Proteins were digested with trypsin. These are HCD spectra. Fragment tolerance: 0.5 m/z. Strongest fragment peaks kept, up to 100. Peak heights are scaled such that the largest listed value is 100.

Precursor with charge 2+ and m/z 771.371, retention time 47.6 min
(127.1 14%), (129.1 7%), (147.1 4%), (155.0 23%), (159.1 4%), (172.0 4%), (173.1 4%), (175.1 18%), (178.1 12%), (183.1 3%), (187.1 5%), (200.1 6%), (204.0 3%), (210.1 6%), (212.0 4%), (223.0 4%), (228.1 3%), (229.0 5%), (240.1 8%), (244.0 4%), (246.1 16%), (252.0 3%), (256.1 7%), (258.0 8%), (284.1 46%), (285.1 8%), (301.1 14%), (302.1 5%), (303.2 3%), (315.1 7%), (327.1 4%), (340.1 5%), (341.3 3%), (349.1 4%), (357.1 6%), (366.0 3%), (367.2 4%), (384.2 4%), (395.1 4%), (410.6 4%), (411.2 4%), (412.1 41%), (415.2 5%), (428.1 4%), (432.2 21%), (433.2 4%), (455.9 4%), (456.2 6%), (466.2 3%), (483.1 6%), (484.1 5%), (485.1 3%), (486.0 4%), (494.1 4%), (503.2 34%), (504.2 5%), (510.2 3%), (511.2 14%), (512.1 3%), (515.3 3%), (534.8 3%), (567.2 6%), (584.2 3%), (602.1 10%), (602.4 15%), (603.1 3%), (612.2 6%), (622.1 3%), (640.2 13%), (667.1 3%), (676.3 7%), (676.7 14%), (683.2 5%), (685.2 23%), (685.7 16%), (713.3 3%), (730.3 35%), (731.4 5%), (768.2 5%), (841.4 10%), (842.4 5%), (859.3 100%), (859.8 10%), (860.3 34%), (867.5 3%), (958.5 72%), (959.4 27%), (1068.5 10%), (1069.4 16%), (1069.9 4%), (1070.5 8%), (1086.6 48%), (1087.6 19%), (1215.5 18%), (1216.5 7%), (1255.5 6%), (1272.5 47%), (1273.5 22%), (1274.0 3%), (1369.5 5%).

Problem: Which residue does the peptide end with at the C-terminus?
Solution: Arginine (R).

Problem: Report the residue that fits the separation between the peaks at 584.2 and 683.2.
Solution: Spacing 99.0 -> valine (V), residue mass 99.1.

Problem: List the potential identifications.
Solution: GDPGEQVEQVAWAR (99%)

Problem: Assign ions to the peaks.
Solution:
155.0  b2-18
159.1  W immonium
173.1  b2
175.1  y1
228.1  y2-18
229.0  y2-17
246.1  y2
252.0  b3-18
327.1  b4
415.2  y3-17
428.1  a5
432.2  y3
433.2  y3 13C
456.2  b5
503.2  y4
504.2  y4 13C
567.2  b6-17
584.2  b6
602.4  y5
683.2  b7
685.2  y12^2
713.3  y6-17
730.3  y6
731.4  y6 13C
841.4  y7-18
859.3  y7
958.5  y8
959.4  y8 13C
1068.5  y9-18
1069.4  y9-17
1086.6  y9
1087.6  y9 13C
1215.5  y10
1216.5  y10 13C
1255.5  y11-17
1272.5  y11
1273.5  y11 13C

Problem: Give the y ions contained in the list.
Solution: y1, y2, y3, y4, y5, y6, y7, y8, y9, y10, y11 and y12.

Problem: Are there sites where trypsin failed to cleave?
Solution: No site was missed.

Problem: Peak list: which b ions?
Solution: b2, b4, b5, b6 and b7.

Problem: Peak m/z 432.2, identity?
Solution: The peak at m/z 432.2 is the ion y3, which here means the last 3 residues (WAR), charge 1+.